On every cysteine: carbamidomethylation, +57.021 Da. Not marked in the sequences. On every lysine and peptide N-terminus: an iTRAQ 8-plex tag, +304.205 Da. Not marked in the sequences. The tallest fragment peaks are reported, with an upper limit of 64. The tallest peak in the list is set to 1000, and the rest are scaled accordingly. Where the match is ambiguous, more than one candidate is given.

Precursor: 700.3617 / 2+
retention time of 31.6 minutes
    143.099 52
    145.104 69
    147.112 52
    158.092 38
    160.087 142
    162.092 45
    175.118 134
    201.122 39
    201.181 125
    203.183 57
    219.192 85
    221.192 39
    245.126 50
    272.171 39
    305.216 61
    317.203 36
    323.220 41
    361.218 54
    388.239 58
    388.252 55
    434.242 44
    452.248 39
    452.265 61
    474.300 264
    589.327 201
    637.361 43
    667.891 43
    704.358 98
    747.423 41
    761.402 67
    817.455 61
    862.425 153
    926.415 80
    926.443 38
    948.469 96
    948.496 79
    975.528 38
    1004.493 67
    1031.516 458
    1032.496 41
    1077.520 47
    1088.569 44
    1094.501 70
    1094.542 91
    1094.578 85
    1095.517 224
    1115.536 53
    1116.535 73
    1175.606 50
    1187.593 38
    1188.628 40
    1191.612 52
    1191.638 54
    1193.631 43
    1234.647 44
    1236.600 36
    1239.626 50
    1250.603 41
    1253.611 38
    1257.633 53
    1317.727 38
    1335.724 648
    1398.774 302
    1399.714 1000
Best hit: M[Oxidation]MLDDIVSR
ID confidence: 0.98
Also possible: none
PTMs: oxidation on M1
Chemical formula: C51[13C]7H102N15[15N]O19S2
Theoretical neutral mass: 1398.7154 Da
Precursor mass error: -4.7 ppm
Share of listed intensity explained: 35%
Bonds covered: 7 of 8
From protein: Far upstream element-binding protein 2 (Khsrp, Q3U0V1)
Residues: 207-215
Peaks accounted for:
175.118 → y1
361.218 → y3
474.300 → y4
589.327 → y5
704.358 → y6
817.455 → y7
948.469 → y8
452.248 → b1
926.415 → b5
158.092 → y1-NH3
245.126 → y2-NH3
862.425 → b5-CH4SO
1399.714 → precursor

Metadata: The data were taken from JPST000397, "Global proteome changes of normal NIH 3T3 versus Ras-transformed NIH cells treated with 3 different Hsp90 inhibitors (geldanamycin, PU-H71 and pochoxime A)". Species: Mus musculus. Recorded for this sample: material: cultured fibroblast cells; time: 24 h treatment; medium: DMEM with 10% fetal bovine serum; mixed in run: normal NIH-3T3 and Ras-transformed NIH-3T3 cells treated with vehicle (DMSO), geldanamycin, PU-H71 or pochoxime A. Protease for the digest: trypsin. The spectra were recorded on TripleTOF 5600.